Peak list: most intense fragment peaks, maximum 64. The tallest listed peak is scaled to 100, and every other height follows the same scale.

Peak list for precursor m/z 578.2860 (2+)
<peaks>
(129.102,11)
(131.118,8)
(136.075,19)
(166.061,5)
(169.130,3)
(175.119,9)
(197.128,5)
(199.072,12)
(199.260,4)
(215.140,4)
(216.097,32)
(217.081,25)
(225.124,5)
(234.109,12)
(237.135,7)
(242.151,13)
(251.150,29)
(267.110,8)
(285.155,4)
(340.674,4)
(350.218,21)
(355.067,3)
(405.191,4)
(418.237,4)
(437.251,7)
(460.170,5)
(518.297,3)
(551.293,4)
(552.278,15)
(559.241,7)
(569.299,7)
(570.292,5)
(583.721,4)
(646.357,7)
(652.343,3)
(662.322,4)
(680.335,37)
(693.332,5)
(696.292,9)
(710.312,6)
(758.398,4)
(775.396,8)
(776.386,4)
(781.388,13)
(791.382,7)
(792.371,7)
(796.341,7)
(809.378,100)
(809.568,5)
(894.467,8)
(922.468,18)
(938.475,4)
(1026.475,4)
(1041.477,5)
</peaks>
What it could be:
#1 IHVSDQELQS [near certain, 99%]
Modifications: none; Monoisotopic mass: 1154.5568 Da; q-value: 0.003; Taxon: Mus musculus; Neutral mass: 1154.557 Da; Order taken from the database: I1-H2, Q9-S10
Fragment annotation: y2-H2O at 216.097; y2-NH3 at 217.081; y2 at 234.109; int(HV) at 237.135; int(LQ) at 242.151; b2 at 251.150; b6++ at 340.674; b3 at 350.218; b7++ at 405.191; b4 at 437.251; int(SDQE) at 460.170; b5 at 552.278; a6 at 652.343; b6-H2O at 662.322; b6 at 680.335; a7 at 781.388; b7 at 809.378; a8 at 894.467; b8 at 922.468

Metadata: Biological source: Mus musculus. The enzyme used for digestion was trypsin. The instrument was Orbitrap Exploris 480, and the fragmentation method was HCD.